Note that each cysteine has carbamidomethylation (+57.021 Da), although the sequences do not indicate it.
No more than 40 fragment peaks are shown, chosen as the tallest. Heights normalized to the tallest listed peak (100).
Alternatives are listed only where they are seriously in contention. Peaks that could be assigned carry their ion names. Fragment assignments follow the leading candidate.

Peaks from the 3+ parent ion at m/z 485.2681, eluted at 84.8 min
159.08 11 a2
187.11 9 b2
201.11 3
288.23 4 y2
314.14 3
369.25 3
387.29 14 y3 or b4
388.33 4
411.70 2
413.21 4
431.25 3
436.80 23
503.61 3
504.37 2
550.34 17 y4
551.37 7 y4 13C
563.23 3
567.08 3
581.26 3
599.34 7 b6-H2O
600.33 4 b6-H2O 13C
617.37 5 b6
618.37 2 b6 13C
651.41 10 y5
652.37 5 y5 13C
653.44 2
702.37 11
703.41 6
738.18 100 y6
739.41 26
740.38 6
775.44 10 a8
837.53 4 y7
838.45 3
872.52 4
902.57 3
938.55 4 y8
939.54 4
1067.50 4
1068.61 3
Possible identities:
- SVVTETVSTYVIR: confident
PTMs: none
Mass error: +0.0 ppm
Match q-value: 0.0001
Stretches of unproven order: S1-V2, V3-E5, Y10-V11, I12-R13

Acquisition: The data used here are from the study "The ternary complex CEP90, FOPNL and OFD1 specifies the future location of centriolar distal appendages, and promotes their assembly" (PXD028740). organism=Homo sapiens. Sample conditions: strain: HEK293 Flp-In T-REx; material: centrosome-nucleus complexes; extract: streptavidin pull-down (BioID). Peptides were generated by digestion with trypsin. The measurements used Orbitrap Fusion as the mass spectrometer and CID for fragmentation. Low-resolution MS/MS; allow 0.5 m/z on fragment masses.